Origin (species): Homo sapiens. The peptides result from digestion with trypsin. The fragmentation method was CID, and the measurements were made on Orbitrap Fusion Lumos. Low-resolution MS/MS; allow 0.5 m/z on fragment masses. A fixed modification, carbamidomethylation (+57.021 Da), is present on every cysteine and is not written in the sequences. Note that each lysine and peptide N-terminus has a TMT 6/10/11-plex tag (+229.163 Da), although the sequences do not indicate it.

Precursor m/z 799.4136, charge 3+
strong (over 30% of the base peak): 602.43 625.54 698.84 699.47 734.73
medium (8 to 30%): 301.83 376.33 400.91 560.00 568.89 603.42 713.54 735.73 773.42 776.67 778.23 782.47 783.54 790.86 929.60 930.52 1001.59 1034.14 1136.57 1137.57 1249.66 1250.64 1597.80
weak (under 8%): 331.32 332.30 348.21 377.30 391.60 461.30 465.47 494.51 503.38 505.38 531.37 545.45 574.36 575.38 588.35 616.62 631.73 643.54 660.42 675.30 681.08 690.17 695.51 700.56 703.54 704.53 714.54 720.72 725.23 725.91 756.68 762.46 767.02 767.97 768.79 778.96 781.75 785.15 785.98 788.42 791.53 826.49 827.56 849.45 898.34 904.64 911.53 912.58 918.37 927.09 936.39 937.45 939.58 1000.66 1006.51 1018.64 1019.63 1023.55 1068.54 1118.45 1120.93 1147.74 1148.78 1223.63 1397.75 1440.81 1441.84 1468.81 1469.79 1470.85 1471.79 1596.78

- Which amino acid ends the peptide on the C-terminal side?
  K, lysine.

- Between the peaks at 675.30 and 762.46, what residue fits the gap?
  The peaks are 87.16 apart, matching serine (S) with residue mass 87.03.

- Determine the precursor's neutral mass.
  Using (m/z − 1.00728) × 3, the mass is 2395.219 Da.

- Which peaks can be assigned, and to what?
  y3^2+ 301.83
y1 376.33
y1 M+1 377.30
y5^2+ 400.91
y2 505.38
b9-18^2+ 560.00
b9^2+ 568.89
y8^2+ 574.36
b3 588.35
y3 602.43
y3 M+1 603.42
b10^2+ 625.54
b4 675.30
b11^2+ 698.84
y4 703.54
y4 M+1 704.53
b12^2+ 734.73
b5 762.46
y5-18 782.47
y5-17 783.54
b6 849.45
y6-18 911.53
y6 929.60
y6 M+1 930.52
b7 936.39
y7 1000.66
b8 1023.55
b9 1136.57
b9 M+1 1137.57
y8 1147.74
b10 1249.66
b13 1596.78

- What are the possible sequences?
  {"NDESSSSSIIFAEPTPEK": "99%"}

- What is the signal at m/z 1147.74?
  m/z 1147.74 represents y8, namely the last 8 residues (FAEPTPEK), charge 1+.

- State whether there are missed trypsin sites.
  None were missed.